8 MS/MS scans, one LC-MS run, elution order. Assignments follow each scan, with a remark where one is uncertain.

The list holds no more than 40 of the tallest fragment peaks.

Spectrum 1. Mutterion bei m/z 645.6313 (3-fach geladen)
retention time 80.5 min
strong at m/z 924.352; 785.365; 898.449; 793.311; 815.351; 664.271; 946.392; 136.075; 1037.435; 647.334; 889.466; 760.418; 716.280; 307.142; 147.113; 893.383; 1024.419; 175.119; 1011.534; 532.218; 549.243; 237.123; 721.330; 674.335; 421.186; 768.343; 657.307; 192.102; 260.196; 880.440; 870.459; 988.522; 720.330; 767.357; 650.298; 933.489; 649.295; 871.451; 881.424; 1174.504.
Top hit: [Acetyl]-KLEEDQIIMEDQNC[Carbamidomethyl]K 85%
Mass error: -2.1 ppm | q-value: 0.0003
Peak identities: y1 at 147.113; y2 at 307.142; y3 at 421.186; y4 at 549.243; y5 at 664.271; y6 at 793.311; y7 at 924.352; y8 at 1037.435; b5 at 657.307; b6 at 785.365; b7 at 898.449; b8 at 1011.534; y4-NH3 at 532.218; b6-H2O at 767.357; b6-NH3 at 768.343; b7-H2O at 880.440; b7-NH3 at 881.424; a7 at 870.459

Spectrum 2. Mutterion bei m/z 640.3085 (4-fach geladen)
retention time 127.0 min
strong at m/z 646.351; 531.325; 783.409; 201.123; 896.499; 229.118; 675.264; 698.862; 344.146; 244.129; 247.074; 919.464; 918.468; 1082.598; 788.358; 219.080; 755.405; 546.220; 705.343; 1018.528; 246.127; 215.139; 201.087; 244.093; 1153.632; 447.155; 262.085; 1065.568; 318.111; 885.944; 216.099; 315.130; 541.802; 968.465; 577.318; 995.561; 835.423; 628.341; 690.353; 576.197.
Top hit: VEDMAELTC[Carbamidomethyl]LNEASVLHN[Deamidated]LKDR 98%
Mass error: -4.0 ppm | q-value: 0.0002
Peak identities: y4 at 531.325; y5 at 646.351; y6 at 783.409; y7 at 896.499; y8 at 995.561; y9 at 1082.598; y9^2 at 541.802; y10 at 1153.632; y10^2 at 577.318; y12^2 at 698.862; y13^2 at 755.405; y14^2 at 835.423; y15^2 at 885.944; b2 at 229.118; b3 at 344.146; b5 at 546.220; b6 at 675.264; y5-H2O at 628.341; y9-NH3 at 1065.568; y12-NH3^2 at 690.353; a2 at 201.123; AE internal at 201.087; LT internal at 215.139; NE-CO internal at 216.099; DM-CO internal at 219.080; NE internal at 244.093; KD internal at 244.129; DM internal at 247.074; TC[Carbamidomethyl] internal at 262.085; NEA internal at 315.130; DMA internal at 318.111; EDMA internal at 447.155

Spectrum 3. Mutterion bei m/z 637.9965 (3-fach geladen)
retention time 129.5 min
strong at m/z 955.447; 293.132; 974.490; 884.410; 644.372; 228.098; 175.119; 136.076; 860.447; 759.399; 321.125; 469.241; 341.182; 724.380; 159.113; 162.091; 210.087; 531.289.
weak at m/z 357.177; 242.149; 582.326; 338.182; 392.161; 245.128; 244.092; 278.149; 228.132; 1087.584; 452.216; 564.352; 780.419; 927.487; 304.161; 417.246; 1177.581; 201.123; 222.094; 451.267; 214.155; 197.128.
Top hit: [Acetyl]-ANLQIDQINTDLNLER 85%
Mass error: -1.1 ppm | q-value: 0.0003
Peak identities: y1 at 175.119; y2 at 304.161; y3 at 417.246; y4 at 531.289; y5 at 644.372; y6 at 759.399; y7 at 860.447; y8 at 974.490; b2 at 228.098; b3 at 341.182; b4 at 469.241; b5 at 582.326; b2-H2O at 210.087; b4-NH3 at 452.216; QID internal at 357.177

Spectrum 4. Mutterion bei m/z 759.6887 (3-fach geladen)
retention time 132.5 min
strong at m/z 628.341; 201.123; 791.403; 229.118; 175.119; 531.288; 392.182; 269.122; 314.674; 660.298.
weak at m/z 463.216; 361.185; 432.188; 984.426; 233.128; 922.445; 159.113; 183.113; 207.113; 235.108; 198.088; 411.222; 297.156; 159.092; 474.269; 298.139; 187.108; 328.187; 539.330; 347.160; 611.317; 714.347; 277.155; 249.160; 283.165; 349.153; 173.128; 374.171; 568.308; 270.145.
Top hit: DLYANTVLSCGTTM[Oxidation]YPGIADR 90%
Mass error: -0.5 ppm | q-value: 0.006
Peak identities: y1 at 175.119; y3 at 361.185; y4 at 474.269; y5 at 531.288; y6 at 628.341; y6^2 at 314.674; y7 at 791.403; b2 at 229.118; b3 at 392.182; b4 at 463.216; y6-NH3 at 611.317; b3-H2O at 374.171; b6-H2O at 660.298; a2 at 201.123; YA-CO internal at 207.113; YA internal at 235.108; LY-CO internal at 249.160; LY internal at 277.155; YAN internal at 349.153

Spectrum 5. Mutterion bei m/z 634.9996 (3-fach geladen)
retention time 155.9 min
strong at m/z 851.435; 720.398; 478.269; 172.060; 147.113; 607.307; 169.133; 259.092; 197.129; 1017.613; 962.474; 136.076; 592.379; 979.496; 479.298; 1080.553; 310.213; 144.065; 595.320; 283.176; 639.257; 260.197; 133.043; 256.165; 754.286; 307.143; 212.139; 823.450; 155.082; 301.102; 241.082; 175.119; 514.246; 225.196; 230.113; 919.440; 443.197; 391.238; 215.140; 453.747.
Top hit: [Delta:H(2)C(2)]-AGKPVIC[Carbamidomethyl]ATQMLESMIK 85%
Mass error: -0.4 ppm | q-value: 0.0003
Peak identities: y1 at 147.113; y2 at 260.197; y3 at 391.238; y4 at 478.269; y5 at 607.307; y6 at 720.398; y7 at 851.435; y8 at 979.496; y9 at 1080.553; b2 at 155.082; b3 at 283.176; b5 at 479.298; b6 at 592.379; b8 at 823.450; y8-NH3 at 962.474; b9-H2O^2 at 453.747; PV-CO internal at 169.133; PV internal at 197.129; TQ internal at 230.113; PVI internal at 310.213; Imm-C(cam) at 133.043

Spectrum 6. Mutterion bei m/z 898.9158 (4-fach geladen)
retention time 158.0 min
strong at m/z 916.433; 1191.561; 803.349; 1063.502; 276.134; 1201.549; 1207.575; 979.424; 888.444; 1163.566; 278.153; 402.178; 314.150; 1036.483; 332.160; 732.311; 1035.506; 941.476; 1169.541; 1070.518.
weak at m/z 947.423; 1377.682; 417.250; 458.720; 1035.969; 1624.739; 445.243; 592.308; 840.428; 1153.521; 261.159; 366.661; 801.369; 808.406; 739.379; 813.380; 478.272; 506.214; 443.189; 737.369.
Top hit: [Acetyl]-FRC[Carbamidomethyl]PEALFQPSFLGM[Oxidation]ESC[Carbamidomethyl]GIHETTFNSIMK 90%
Mass error: +1.3 ppm | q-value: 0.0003
Peak identities: y2 at 278.153; y4 at 478.272; y5 at 592.308; y6 at 739.379; y7 at 840.428; y8 at 941.476; y9 at 1070.518; y10 at 1207.575; y12 at 1377.682; y14 at 1624.739; y17^2 at 979.424; y18^2 at 1035.969; y21^2 at 1201.549; y21^3 at 801.369; b3 at 506.214; b5 at 732.311; b5^2 at 366.661; b6 at 803.349; b6^2 at 402.178; b7 at 916.433; b7^2 at 458.720; b8 at 1063.502; b9 at 1191.561; y17-CH4SO^2 at 947.423; y21-CH4SO^2 at 1169.541; a7 at 888.444; a8 at 1035.506; a9 at 1163.566; LF internal at 261.159; FQ internal at 276.134; PSF-H2O internal at 314.150; PSF internal at 332.160; PSFL internal at 445.243

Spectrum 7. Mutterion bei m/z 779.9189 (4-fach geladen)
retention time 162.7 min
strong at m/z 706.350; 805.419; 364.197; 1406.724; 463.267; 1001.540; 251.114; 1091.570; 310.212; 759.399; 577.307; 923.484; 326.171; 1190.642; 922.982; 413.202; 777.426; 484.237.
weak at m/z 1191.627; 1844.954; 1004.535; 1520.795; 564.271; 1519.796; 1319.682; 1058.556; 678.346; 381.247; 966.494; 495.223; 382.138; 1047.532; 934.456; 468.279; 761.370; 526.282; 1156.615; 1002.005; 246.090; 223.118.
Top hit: [Delta:H(2)C(2)]-SHLVNEVPVLASPDLLSEVSEMKQDLIK 85%
Mass error: -0.3 ppm | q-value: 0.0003
Peak identities: y8 at 1004.535; y9 at 1091.570; y10 at 1190.642; y11 at 1319.682; y12 at 1406.724; y13 at 1519.796; y16 at 1844.954; y16^2 at 922.982; y17^2 at 966.494; y18^2 at 1002.005; y19^2 at 1058.556; y21^2 at 1156.615; b2 at 251.114; b3 at 364.197; b4 at 463.267; b5 at 577.307; b6 at 706.350; b7 at 805.419; b9 at 1001.540; a2 at 223.118; a7 at 777.426; PVL internal at 310.212; EVP internal at 326.171; PVLA internal at 381.247; SPDL internal at 413.202; PVLAS internal at 468.279; PDLLS internal at 526.282; y16^2 iso1 at 923.484; y13 iso1 at 1520.795

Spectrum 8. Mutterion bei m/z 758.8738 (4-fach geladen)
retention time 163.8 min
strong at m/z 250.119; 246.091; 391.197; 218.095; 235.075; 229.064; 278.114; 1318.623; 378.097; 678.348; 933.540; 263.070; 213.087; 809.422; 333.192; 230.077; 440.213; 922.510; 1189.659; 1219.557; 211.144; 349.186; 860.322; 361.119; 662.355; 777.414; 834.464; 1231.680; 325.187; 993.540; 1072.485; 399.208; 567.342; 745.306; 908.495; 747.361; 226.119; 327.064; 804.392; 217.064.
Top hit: N[Deamidated]M[Oxidation]DPLNDNIATLLHQSSDKFVSELWK 60%
Peak identities: y2 at 333.192; y5 at 662.355; y7 at 908.495; b2 at 263.070; b3 at 378.097; a2 at 235.075

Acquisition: Derived from Mus musculus. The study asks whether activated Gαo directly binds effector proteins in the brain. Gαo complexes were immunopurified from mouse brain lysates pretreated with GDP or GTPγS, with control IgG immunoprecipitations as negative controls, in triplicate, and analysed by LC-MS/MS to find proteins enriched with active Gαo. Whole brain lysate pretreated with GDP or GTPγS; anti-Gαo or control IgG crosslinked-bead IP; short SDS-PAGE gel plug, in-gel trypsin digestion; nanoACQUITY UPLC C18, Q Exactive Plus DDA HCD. Sample conditions: material: whole brain lysate immunoprecipitate; treatment: control IgG IP; extract: gel plug in-gel tryptic digest. The proteins were cleaved with trypsin. Data acquired on Q Exactive Plus.